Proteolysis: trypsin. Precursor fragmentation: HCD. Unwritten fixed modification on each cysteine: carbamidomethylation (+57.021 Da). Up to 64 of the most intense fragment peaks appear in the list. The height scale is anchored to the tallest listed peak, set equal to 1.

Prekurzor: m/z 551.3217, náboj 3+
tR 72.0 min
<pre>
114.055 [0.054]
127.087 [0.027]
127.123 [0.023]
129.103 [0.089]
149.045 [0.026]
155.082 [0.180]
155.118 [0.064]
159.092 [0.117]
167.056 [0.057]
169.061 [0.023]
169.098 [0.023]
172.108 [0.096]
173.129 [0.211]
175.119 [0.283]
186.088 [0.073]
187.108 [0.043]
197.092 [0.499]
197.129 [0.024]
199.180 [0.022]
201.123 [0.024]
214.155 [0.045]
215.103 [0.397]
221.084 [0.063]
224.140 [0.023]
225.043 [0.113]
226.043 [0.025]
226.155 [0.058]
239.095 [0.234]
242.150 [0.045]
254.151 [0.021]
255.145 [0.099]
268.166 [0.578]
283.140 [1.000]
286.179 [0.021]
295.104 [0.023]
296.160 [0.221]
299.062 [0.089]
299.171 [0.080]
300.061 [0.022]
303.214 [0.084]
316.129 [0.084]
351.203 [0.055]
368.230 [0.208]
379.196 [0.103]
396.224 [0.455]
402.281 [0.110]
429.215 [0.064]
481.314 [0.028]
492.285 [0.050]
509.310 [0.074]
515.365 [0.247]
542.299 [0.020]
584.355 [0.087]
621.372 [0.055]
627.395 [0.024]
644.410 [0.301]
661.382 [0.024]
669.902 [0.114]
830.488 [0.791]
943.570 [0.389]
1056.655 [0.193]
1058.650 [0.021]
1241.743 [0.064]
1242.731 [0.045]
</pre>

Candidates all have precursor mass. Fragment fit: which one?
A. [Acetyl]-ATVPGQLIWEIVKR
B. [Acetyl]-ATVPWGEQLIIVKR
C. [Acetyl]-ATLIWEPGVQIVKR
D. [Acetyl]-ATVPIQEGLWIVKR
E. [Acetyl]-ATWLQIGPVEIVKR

[Acetyl]-ATVPGQLIWEIVKR, choice A. Matched b and y ions: 13 for A, 9 for B, 6 for C, 9 for D and 7 for E.

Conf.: firm
What each peak is: 114.055 b1, 127.087 int PG-28, 155.082 int PG, 159.092 immonium W, 173.129 int TV-28, 175.119 y1, 186.088 int GQ, 187.108 a2, 197.092 b2-18, 197.129 int VP, 201.123 int TV, 214.155 int QL-28, 215.103 b2, 242.150 int QL, 254.151 int VPG, 283.140 int PGQ, 286.179 a3, 296.160 b3-18, 299.171 int GQL, 303.214 y2, 316.129 int WE, 396.224 int PGQL, 402.281 y3, 429.215 int IWE, 509.310 int PGQLI, 515.365 y4, 542.299 int LIWE, 621.372 y10^2, 644.410 y5, 661.382 y11-17^2, 669.902 y11^2, 830.488 y6, 943.570 y7, 1056.655 y8, 1241.743 y10